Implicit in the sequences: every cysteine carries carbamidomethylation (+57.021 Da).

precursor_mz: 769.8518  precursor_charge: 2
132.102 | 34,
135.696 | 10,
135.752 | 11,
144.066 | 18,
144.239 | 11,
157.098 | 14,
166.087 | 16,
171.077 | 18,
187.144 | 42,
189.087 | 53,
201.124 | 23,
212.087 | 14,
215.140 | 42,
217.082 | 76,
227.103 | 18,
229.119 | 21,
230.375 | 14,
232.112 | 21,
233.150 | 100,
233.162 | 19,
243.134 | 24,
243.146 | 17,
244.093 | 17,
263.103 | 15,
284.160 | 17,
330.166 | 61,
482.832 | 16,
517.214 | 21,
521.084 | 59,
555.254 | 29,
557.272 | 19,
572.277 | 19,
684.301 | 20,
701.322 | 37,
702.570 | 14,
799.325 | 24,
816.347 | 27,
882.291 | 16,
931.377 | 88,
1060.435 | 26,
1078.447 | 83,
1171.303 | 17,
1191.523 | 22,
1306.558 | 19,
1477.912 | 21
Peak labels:
- 233.150: y(2)
- 931.377: b(9)
- 1078.447: b(10)
- 217.082: int. DT
- 330.166: y(3)-H2O
- 189.087: int. DT-CO
- 215.140: y(2)-H2O
- 701.322: b(7)
- 132.102: y(1)
- 555.254: b(6)-NH3
- 816.347: b(8)
- 1060.435: b(10)-H2O
- 799.325: b(8)-NH3
- 201.124: int. LD-CO
- 1191.523: b(11)
- 229.119: int. LD
- 684.301: b(7)-NH3
- 572.277: b(6)
- 1306.558: b(12)
- 244.093: int. NE
- 243.146: b(3)
- 263.103: int. DF
Putative IDs:
#1 GGKTNNEDDFLDTL [99%]
Modifications: none
Monoisotopic mass: 1537.6896 Da
Error: -0.4 ppm
Backbone bonds with an ion: 9 of 13
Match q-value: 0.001
From protein: Probable coatomer subunit delta (copd-1, Q09236)
Residues: 229-242
Organism: Caenorhabditis elegans
Precursor neutral mass: 1537.689 Da

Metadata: The sample was prepared from Caenorhabditis elegans. Conditions of this sample: strain: syp-4::ha(ie29); gfp::cosa-1(meIs8); genotype: HA-tagged SYP-4, GFP-tagged COSA-1; material: meiotic nuclei from germline; time: young adult (48 hours after L1); medium: peptone-enriched nematode growth medium with E. coli OP50; treatment: bait: anti-HA antibody (SYP-4::HA); extract: anti-HA immunoprecipitation, in-gel digestion. Proteolysis: chymotrypsin.